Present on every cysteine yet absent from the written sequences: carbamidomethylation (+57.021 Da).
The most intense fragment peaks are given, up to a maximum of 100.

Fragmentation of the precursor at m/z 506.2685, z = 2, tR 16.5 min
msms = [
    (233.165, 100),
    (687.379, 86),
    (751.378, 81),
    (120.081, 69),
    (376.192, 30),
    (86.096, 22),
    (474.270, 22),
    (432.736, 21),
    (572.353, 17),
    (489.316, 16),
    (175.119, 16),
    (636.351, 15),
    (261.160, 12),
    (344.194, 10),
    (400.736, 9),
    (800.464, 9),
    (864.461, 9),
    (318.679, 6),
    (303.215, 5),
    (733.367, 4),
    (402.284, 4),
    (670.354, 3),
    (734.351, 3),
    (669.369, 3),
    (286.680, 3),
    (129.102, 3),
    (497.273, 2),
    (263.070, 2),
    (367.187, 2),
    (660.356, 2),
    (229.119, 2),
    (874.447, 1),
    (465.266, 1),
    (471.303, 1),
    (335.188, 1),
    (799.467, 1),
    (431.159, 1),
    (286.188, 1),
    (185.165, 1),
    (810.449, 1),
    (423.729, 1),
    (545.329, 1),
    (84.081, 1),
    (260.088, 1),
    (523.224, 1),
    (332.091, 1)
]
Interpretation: FIDM(+15.99)SVKR, 99%
Mass error: +0.5 ppm
Backbone bonds with an ion: 7 of 7
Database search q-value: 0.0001
Order not fixed by the main ion series: none
Peak annotations:
84.081: imm. K-NH3
86.096: imm. L/I
120.081: imm. F
175.119: y1
229.119: int(ID)
233.165: a2
261.160: b2
263.070: int(DM(+15.99))
286.188: y2-NH3
286.680: y5-CH4SO++
303.215: y2
318.679: y5++
367.187: y6-H2O++
376.192: b3
400.736: y7-CH4SO++
402.284: y3
423.729: y7-H2O++
432.736: y7++
471.303: y4-H2O
474.270: p-CH4SO++
489.316: y4
523.224: b4
572.353: y5-CH4SO
636.351: y5
687.379: y6-CH4SO
733.367: y6-H2O
734.351: y6-NH3
751.378: y6
800.464: y7-CH4SO
864.461: y7

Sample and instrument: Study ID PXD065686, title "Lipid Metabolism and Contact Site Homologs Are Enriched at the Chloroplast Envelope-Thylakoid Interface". Organism: Lathyrus oleraceus. Sample conditions: material: chloroplast membrane fraction; extract: sucrose gradient membrane fraction, in-gel tryptic digest. The protease used was trypsin. Spectra were acquired on Orbitrap Eclipse.